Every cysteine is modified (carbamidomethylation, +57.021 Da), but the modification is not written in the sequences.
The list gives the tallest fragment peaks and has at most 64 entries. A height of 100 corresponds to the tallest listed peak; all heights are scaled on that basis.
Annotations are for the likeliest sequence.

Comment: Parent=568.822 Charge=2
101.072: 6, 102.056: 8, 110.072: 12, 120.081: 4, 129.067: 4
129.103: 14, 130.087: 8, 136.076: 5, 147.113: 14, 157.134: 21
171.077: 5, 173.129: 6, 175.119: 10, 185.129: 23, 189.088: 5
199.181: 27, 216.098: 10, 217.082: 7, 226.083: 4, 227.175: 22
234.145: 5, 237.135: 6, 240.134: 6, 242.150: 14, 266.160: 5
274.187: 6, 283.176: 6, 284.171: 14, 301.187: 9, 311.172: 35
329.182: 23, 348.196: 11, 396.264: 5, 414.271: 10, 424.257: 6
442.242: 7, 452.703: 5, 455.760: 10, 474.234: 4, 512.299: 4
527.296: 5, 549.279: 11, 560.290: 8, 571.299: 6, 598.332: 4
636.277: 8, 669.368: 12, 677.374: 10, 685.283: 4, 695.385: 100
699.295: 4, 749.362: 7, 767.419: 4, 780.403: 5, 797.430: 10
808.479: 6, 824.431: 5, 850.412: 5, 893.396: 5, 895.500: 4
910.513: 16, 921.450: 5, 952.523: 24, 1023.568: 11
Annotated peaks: y1 (147.11), y2 (284.17), y5 (527.30), y6 (598.33), y7 (695.39), y7(2+) (348.20), y9 (895.50), y10 (952.52), y11 (1023.57), b2 (185.13), b3 (242.15), b4 (329.18), y1-18 (129.10), y1-17 (130.09), y2-18 (266.16), y7-18 (677.37), b4-18 (311.17), b5-18 (424.26), a2 (157.13), a4 (301.19), int AG-28 (101.07), int AG (129.07), int AGS (216.10), int VH (237.14), int PAGSVH (549.28), immonium H (110.07)
Leading candidate: IAGSIPAGSVHK - 90%
Modified residues: none
Monoisotopic mass: 1135.6350 Da
Matched intensity: 59%
Bond coverage: 9 of 11
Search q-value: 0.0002
Protein: Xin actin-binding repeat-containing protein 1 (XIRP1, Q702N8)
Location: 716-727
Observed mass: 1135.629 Da
Cleavage: one end was not made by the enzyme

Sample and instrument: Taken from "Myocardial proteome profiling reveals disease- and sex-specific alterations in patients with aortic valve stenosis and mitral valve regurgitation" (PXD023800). In terms of species, the sample is from Homo sapiens. Conditions of this sample: run type: pooled QC; method: Q Exactive HF-X, label-free data-dependent acquisition, unfractionated. The digesting enzyme was trypsin. Ion dissociation was performed by HCD.